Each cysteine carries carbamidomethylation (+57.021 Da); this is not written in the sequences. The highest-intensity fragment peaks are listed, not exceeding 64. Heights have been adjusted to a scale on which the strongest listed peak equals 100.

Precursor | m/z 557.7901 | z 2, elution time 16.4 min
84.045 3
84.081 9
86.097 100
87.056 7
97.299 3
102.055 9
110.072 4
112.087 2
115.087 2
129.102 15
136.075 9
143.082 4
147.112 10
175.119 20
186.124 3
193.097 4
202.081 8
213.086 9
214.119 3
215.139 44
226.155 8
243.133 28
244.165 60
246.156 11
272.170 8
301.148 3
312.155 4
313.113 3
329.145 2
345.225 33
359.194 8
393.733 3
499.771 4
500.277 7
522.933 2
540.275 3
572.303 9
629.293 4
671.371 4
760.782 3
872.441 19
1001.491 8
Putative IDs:
- IESNVNVDPK 99%
Modifications: none
Chemical formula: C47H79N13O18
Calculated mass: 1113.5666 Da
Precursor mass error: -0.9 ppm
Matched intensity: 74%
Backbone bonds with an ion: 7 of 9
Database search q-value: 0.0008
From protein: ATP synthase subunit beta (atpD, Q9A2V9)
Position in protein: 257-266
Organism: Caulobacter vibrioides
Neutral mass: 1113.566 Da
Cleavage: one end was not made by the enzyme
Order taken from the database: S3-N4, N6-V7
Peak annotations: 147.112: y1; 244.165: y2; 359.194: y3; 572.303: y5; 671.371: y6; 872.441: y8; 1001.491: y9; 243.133: b2; 129.102: y1-H2O; 226.155: y2-H2O; 312.155: b3-H2O; 215.139: a2; 186.124: NV-CO internal; 202.081: SN internal; 213.086: DP internal; 214.119: NV internal; 301.148: SNV internal; 329.145: NVD internal; 84.045: imm E-H2O; 84.081: imm K-NH3; 86.097: imm L/I; 87.056: imm N; 102.055: imm E

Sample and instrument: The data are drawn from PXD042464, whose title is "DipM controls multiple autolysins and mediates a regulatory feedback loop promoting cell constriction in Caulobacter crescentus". The sample material stems from Caulobacter vibrioides. Conditions of this sample: strain: NA1000 derivative; material: cells; extract: anti-FLAG co-immunoprecipitation after formaldehyde crosslinking. Enzymatic digestion was performed using trypsin. Fragmentation by HCD; spectra measured on Q Exactive Plus.